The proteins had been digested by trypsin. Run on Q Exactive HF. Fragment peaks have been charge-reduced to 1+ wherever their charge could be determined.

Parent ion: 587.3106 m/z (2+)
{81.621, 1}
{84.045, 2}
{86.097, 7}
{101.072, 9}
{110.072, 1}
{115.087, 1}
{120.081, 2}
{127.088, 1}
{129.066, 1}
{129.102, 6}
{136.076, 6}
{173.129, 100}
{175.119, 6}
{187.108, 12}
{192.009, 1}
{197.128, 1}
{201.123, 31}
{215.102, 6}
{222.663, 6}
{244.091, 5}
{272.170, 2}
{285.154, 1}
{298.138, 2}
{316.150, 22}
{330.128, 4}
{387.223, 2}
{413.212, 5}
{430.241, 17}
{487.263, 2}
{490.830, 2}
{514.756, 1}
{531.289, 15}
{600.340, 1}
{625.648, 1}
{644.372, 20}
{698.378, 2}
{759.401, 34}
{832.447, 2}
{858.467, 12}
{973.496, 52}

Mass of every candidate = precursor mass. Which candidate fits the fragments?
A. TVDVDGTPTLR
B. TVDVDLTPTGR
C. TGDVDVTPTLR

Option B.

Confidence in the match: 99%
Ions assigned: imm L/I (86.097), a2+ (173.129), y1+ (175.119), internal-VD-CO (187.108), b2+ (201.123), internal-VD (215.102), b3-H2O+ (298.138), b3+ (316.150), internal-DVD (330.128), y4-NH3+ (413.212), y4+ (430.241), y5+ (531.289), y6+ (644.372), y7+ (759.401), y8+ (858.467), y9+ (973.496)